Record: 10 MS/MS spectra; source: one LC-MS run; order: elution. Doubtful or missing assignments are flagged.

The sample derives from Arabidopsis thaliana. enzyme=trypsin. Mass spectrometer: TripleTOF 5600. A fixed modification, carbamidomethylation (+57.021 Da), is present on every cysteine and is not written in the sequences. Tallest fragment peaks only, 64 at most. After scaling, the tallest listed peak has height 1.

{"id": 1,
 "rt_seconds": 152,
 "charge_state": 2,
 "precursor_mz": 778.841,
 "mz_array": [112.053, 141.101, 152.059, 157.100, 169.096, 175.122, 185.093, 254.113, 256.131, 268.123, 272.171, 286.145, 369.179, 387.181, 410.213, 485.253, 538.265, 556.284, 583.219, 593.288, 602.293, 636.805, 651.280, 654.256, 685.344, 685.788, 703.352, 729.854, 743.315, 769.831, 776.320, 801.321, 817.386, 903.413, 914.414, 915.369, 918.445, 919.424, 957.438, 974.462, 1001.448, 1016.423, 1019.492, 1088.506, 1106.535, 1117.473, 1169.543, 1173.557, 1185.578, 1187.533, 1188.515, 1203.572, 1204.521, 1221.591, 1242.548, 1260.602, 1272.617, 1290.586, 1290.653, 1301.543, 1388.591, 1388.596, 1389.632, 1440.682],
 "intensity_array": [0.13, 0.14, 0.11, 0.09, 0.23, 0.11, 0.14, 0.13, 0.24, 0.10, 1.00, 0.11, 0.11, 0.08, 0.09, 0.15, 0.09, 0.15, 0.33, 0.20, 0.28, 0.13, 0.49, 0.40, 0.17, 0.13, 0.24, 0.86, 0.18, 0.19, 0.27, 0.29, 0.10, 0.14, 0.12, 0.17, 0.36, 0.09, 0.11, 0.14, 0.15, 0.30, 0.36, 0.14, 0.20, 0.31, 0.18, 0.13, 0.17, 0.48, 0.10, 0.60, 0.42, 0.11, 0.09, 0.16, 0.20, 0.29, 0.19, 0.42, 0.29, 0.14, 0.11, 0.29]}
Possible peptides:
1) APSPSTTNFAGSS[+79.9663]PR | 95%
Calculated monoisotopic mass: 1555.6668 Da
Matched intensity: 72%
Neutral mass: 1555.667 Da
Labelled peaks: 141.10 a2; 169.10 b2; 175.12 y1; 185.09 PS internal; 256.13 b3; 272.17 y2; 369.18 PSPS internal; 485.25 y5-H3PO4; 556.28 y6-H3PO4; 583.22 y5; 602.29 y12-H3PO4++; 651.28 y12++; 654.26 y6; 685.79 y13-H2O++; 703.35 y7-H3PO4; 729.85 parent-H3PO4++; 743.32 y14++; 769.83 parent-H2O++; 801.32 y7; 817.39 y8-H3PO4; 903.41 b9; 915.37 y8; 918.45 y9-H3PO4; 957.44 b10-NH3; 974.46 b10; 1016.42 y9; 1019.49 y10-H3PO4; 1106.54 y11-H3PO4; 1117.47 y10; 1187.53 b13-H3PO4; 1203.57 y12-H3PO4; 1204.52 y11; 1290.59 y13-H3PO4; 1301.54 y12; 1388.59 y13

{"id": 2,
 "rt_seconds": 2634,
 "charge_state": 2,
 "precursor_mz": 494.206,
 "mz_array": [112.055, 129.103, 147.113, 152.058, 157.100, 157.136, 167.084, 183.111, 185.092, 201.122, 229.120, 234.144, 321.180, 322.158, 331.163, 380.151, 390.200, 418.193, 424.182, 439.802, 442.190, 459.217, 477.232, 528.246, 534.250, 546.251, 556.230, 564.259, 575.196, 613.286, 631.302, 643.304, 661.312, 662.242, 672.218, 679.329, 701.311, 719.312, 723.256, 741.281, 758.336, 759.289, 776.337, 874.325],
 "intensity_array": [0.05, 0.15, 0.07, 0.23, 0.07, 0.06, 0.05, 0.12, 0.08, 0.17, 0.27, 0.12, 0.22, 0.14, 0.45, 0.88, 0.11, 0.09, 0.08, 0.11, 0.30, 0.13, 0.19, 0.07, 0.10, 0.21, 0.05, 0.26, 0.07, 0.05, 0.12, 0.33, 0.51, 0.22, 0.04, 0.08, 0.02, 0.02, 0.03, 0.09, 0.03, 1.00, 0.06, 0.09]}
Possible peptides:
1) LDPSSS[+79.9663]SSK | 70%
2) LDPSS[+79.9663]SSSK | 10%
3) LDPSSSS[+79.9663]SK | 10%
The peaks do not settle the modification site.
Neutral mass: 986.397 Da
Labelled peaks (first sequence): 129.10 y1-H2O; 147.11 y1; 157.10 PS-CO internal; 167.08 PS-H2O internal; 185.09 PS internal; 201.12 a2; 229.12 b2; 234.14 y2; 321.18 y3; 331.16 y7-H3PO4++; 380.15 y7++; 390.20 y4-H3PO4; 477.23 y5-H3PO4; 564.26 y6-H3PO4; 575.20 y5; 661.31 y7-H3PO4; 662.24 y6; 741.28 y7-H2O; 759.29 y7; 776.34 y8-H3PO4; 874.33 y8

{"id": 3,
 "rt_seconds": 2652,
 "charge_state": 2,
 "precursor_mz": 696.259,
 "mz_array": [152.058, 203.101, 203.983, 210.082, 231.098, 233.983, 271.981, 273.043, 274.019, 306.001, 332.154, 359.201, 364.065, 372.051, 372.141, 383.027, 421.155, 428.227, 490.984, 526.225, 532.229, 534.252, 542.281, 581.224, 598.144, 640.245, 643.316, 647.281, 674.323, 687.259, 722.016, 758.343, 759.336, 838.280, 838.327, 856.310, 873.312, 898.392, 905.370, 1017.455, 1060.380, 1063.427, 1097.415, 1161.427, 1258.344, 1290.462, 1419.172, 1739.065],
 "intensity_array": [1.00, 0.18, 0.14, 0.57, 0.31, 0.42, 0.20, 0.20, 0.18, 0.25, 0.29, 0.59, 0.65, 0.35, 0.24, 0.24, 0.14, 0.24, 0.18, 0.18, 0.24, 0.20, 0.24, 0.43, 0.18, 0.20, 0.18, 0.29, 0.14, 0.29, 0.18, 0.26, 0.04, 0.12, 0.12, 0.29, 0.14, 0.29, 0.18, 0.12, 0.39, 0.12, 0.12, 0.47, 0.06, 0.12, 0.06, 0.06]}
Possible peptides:
1) TETGM[+15.9949]DTNS[+79.9663]PSR | 95%
Calculated monoisotopic mass: 1390.5072 Da
Matched intensity: 40%
Neutral mass: 1390.503 Da
Labelled peaks: 203.10 a2; 231.10 b2; 359.20 y3; 428.23 y4-H3PO4; 532.23 y10-H3PO4++; 581.22 y10++; 640.25 y5; 643.32 y6-H3PO4; 647.28 parent-H3PO4++; 687.26 parent-H2O++; 758.34 y7-H3PO4; 856.31 y7; 905.37 y8-H3PO4; 1060.38 y9; 1063.43 y10-H3PO4; 1161.43 y10; 1290.46 y11

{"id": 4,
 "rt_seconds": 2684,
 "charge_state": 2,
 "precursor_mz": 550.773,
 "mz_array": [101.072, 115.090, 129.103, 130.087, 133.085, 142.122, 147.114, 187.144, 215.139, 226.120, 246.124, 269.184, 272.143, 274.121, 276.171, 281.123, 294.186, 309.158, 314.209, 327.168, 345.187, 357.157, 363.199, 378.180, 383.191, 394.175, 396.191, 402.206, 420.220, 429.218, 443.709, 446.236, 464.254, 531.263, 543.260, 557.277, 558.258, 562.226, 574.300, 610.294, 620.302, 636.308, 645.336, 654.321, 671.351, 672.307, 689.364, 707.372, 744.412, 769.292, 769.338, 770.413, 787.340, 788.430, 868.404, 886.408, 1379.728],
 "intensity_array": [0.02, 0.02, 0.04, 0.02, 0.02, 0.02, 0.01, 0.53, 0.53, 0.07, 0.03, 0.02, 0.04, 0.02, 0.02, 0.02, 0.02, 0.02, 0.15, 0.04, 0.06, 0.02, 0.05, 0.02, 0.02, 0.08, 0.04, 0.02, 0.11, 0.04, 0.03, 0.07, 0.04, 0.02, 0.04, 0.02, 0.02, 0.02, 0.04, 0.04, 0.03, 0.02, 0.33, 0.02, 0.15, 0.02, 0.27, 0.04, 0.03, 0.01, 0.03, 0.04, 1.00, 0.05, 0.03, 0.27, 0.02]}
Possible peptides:
1) TLVPQTS[+79.9663]FK | 85%
2) TLVPQT[+79.9663]SFK | 10%
The peaks do not settle the modification site.
Calculated monoisotopic mass: 1099.5315 Da
Matched intensity: 71%
Neutral mass: 1099.531 Da
Labelled peaks (first sequence): 101.07 Imm-Q; 129.10 y1-H2O; 130.09 y1-NH3; 147.11 y1; 187.14 a2; 215.14 b2; 226.12 PQ internal; 276.17 y2-H2O; 294.19 y2; 309.16 PQT-H2O internal; 314.21 b3; 327.17 PQT internal; 345.19 y6-H3PO4++; 363.20 y3-H3PO4; 394.18 y6++; 443.71 y7++; 464.25 y4-H3PO4; 562.23 y4; 689.36 y6-H3PO4; 769.34 y6-H2O; 787.34 y6; 788.43 y7-H3PO4; 868.40 y7-H2O; 886.41 y7

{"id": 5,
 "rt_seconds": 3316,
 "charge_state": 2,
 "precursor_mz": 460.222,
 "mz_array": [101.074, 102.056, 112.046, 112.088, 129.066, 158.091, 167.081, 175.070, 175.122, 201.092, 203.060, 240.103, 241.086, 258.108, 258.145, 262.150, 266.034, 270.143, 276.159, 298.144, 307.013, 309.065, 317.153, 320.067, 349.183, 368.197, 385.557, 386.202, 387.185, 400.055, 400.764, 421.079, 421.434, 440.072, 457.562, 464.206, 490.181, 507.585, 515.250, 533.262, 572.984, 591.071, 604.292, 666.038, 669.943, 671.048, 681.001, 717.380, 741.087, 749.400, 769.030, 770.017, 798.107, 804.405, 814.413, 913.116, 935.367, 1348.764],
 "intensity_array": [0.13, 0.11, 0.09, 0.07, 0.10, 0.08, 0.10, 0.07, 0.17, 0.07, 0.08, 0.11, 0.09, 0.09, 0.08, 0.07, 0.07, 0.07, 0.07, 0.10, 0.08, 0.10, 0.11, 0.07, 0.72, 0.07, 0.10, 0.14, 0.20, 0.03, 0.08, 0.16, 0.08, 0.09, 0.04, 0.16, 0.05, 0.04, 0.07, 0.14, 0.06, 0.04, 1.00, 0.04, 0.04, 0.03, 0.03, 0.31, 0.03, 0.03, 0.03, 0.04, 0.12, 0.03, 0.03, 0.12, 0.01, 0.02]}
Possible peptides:
1) DSIAEQEK | 99%
Calculated monoisotopic mass: 918.4294 Da
Matched intensity: 36%
Neutral mass: 918.429 Da
Labelled peaks: 102.06 Imm-E; 175.07 a2; 258.15 y2-H2O; 276.16 y2; 298.14 b3-H2O; 386.20 y3-H2O; 387.19 b4; 515.25 y4-H2O; 533.26 y4; 604.29 y5; 717.38 y6; 804.41 y7

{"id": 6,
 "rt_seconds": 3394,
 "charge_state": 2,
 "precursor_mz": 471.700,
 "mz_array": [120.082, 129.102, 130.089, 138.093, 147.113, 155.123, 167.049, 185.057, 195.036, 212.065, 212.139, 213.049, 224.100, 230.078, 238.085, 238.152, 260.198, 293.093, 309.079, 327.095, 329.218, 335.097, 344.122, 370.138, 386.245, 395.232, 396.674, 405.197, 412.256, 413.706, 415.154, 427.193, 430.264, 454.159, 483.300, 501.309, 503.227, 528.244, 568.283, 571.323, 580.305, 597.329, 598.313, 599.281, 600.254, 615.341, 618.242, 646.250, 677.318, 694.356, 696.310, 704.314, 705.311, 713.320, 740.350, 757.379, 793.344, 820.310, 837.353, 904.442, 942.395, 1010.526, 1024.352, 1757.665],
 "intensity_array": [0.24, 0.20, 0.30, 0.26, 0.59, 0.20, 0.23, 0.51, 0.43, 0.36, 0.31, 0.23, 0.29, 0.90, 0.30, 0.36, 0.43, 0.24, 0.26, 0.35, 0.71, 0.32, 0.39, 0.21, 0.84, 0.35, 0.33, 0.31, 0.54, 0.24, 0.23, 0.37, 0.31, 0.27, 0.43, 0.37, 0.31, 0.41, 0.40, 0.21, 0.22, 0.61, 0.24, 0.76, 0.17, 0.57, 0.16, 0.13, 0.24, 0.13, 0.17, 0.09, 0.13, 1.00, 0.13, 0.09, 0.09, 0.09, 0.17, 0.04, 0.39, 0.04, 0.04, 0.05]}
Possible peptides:
1) DNNATS[+79.9663]IK | 95%
Calculated monoisotopic mass: 941.3855 Da
Matched intensity: 43%
Neutral mass: 941.385 Da
Labelled peaks: 129.10 y1-H2O; 147.11 y1; 212.07 b2-H2O; 213.05 b2-NH3; 230.08 b2; 260.20 y2; 327.10 b3-NH3; 329.22 y3-H3PO4; 344.12 b3; 415.15 b4; 427.19 y3; 430.26 y4-H3PO4; 501.31 y5-H3PO4; 528.24 y4; 599.28 y5; 615.34 y6-H3PO4; 696.31 y6-NH3; 713.32 y6; 942.40 parent

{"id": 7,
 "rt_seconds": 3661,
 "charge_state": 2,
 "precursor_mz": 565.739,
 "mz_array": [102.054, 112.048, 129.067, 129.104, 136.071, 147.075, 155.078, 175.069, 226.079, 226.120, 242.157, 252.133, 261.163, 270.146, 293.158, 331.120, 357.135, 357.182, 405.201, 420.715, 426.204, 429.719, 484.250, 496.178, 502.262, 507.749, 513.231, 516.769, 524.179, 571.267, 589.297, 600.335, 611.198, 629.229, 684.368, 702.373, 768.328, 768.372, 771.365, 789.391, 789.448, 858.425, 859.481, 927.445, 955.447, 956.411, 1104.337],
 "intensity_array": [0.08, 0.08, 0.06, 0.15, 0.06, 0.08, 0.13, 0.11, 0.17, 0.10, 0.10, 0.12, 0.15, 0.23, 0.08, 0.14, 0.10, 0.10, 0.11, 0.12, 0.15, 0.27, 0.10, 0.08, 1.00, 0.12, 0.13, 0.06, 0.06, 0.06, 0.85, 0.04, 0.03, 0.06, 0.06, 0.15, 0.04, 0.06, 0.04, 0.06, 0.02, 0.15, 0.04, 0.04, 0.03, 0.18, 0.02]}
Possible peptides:
1) SSS[+79.9663]SLSPGSNK | 70%
2) SSSS[+79.9663]LSPGSNK | 20%
The peaks do not settle the modification site.
Neutral mass: 1129.463 Da
Labelled peaks (first sequence): 129.10 y1-H2O; 147.08 a2; 175.07 b2; 331.12 b4-H3PO4; 429.72 y9-H3PO4++; 484.25 y5-H2O; 502.26 y5; 524.18 b5-H2O; 589.30 y6; 611.20 b6-H2O; 629.23 b6; 684.37 y7-H2O; 702.37 y7; 858.43 y9-H3PO4; 956.41 y9

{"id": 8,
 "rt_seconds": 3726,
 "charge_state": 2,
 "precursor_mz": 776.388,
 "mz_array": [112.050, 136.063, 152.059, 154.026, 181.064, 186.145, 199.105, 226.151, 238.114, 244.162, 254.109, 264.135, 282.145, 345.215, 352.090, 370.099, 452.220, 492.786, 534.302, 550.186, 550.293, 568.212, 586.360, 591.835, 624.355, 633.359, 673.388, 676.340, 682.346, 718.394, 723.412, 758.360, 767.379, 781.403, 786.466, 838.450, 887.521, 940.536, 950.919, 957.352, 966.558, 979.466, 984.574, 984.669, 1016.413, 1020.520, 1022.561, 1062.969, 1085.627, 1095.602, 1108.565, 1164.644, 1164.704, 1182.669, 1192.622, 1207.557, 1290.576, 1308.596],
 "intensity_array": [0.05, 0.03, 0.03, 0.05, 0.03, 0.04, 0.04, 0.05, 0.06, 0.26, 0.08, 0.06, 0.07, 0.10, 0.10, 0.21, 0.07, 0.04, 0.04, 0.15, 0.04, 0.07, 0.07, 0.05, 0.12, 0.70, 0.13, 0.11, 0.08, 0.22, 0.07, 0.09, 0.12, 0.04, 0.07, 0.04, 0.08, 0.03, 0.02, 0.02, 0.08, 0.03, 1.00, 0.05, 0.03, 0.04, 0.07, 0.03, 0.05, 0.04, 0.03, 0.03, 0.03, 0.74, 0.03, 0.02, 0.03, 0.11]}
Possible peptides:
1) STT[+79.9663]PTPTLSGLATPK | 95%
Calculated monoisotopic mass: 1550.7593 Da
Matched intensity: 72%
Neutral mass: 1550.761 Da
Labelled peaks: 199.11 PT internal; 244.16 y2; 345.22 y3; 352.09 b3-H2O; 370.10 b3; 492.79 y10++; 534.30 y11-H2O++; 550.19 b5-H2O; 568.21 b5; 586.36 y6; 591.84 y12++; 633.36 y13-H3PO4++; 673.39 y7; 682.35 y13++; 767.38 parent-H2O++; 781.40 b8-H3PO4; 786.47 y8; 887.52 y9; 966.56 y10-H2O; 984.57 y10; 1085.63 y11; 1164.64 y12-H2O; 1182.67 y12; 1207.56 b12; 1290.58 b13-H2O; 1308.60 b13

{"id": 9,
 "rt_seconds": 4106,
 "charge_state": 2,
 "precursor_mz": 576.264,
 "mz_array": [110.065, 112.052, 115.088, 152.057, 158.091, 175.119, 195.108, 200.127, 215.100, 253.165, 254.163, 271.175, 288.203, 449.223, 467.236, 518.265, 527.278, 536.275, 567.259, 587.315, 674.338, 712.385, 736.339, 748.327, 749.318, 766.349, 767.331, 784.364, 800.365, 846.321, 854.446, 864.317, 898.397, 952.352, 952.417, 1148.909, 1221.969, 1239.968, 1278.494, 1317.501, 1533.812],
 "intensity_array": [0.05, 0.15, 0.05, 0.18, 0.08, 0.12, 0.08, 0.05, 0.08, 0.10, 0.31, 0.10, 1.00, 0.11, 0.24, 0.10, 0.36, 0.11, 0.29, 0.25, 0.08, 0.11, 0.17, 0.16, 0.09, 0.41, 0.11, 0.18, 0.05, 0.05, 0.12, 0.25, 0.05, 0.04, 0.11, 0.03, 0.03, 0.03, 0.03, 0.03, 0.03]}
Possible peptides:
1) RPGS[+79.9663]SPSDIR | 55%
2) RPGSS[+79.9663]PSDIR | 45%
The peaks do not settle the modification site.
Neutral mass: 1150.513 Da
Labelled peaks (first sequence): 158.09 y1-NH3; 175.12 y1; 254.16 b2; 271.18 y2-NH3; 288.20 y2; 449.22 y9-H3PO4++; 467.24 b5-H3PO4; 527.28 parent-H3PO4++; 567.26 parent-H2O++; 587.32 y5; 674.34 y6; 766.35 b8-H3PO4; 846.32 b8-H2O; 864.32 b8

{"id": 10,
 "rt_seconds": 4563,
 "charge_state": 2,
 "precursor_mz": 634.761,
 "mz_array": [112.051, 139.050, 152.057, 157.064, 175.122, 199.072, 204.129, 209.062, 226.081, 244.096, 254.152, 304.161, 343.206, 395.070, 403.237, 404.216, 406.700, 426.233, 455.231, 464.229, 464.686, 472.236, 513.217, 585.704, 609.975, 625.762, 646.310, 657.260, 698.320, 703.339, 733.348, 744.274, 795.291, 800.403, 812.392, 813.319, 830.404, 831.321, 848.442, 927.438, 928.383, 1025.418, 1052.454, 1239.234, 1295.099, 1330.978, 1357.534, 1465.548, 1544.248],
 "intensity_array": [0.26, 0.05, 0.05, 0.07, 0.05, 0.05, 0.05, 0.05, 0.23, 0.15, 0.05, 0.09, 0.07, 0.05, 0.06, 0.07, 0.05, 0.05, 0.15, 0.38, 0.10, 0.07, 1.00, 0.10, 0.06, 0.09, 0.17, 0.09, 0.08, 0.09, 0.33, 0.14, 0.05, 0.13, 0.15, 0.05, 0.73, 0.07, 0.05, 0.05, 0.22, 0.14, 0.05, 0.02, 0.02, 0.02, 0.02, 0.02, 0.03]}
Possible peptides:
1) ENPPSSS[+79.9663]SVER | 60%
2) ENPPSSSS[+79.9663]VER | 35%
The peaks do not settle the modification site.
Neutral mass: 1267.507 Da
Labelled peaks (first sequence): 226.08 b2-H2O; 244.10 b2; 304.16 y2; 403.24 y3; 464.23 y9-H3PO4++; 464.69 y8++; 513.22 y9++; 625.76 parent-H2O++; 646.31 y6-H3PO4; 657.26 y5; 733.35 y7-H3PO4; 813.32 y7-H2O; 830.40 y8-H3PO4; 831.32 y7; 927.44 y9-H3PO4; 928.38 y8; 1025.42 y9